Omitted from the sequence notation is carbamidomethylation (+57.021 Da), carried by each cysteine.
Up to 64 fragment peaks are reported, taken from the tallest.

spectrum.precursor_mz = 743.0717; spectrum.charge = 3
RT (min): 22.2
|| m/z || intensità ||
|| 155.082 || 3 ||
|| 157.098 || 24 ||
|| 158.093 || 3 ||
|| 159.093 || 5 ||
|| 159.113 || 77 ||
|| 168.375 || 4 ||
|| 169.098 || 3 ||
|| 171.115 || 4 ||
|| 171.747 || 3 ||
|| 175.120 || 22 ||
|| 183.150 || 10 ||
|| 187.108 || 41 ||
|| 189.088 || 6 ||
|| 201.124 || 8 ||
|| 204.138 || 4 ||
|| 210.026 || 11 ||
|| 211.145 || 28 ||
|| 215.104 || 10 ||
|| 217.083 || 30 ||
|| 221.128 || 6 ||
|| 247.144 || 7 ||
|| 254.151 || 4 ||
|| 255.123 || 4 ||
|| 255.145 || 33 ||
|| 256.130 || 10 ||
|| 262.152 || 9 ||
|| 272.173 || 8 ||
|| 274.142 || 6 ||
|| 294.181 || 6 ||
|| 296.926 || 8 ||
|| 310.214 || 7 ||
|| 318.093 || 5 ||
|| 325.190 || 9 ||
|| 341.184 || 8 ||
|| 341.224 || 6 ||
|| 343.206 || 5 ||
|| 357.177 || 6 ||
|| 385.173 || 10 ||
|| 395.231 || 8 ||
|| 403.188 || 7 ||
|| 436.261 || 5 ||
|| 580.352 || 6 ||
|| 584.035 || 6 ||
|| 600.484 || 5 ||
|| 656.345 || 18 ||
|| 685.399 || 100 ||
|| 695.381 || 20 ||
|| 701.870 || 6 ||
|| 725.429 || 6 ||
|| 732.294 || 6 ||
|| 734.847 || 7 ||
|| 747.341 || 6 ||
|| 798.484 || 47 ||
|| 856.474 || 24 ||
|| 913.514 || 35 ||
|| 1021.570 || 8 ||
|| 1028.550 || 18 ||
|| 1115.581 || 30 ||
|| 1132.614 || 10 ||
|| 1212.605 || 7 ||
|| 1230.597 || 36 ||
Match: SVSELPIVHRDWLN(deam)GKTFK
Conf.: near certain, 98%
Modified residues: deamidation on N14; Molecular formula: C102H159N27O29; Precursor error: +6.1 ppm; Share of listed intensity explained: 27%; Precursor neutral mass: 2226.193 Da; Order not fixed by the main ion series: S1-V2, P6-V8, H9-L13, G15-K16, F18-K19
Peak identities:
m/z 294.181: y2 +FK
m/z 395.231: y3 +T
m/z 580.352: y5 +GK
m/z 695.381: y6 +N(deam)
m/z 701.870: y11^2
m/z 856.474: y14^2 +PIV
m/z 187.108: b2 +SV
m/z 274.142: b3 +S
m/z 403.188: b4 +E
m/z 169.098: b2-H2O
m/z 256.130: b3-H2O
m/z 385.173: b4-H2O
m/z 159.113: a2
m/z 310.214: internal-PIV
m/z 159.093: imm W

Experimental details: Taxonomy: Glycine max. Sample details: strain: Williams 82; material: stem; genotype: GmIFS2-YFP transgenic; treatment: Sclerotinia sclerotiorum infection; extract: anti-GFP co-immunoprecipitation. Protease for the digest: trypsin. The spectra were recorded on Q Exactive.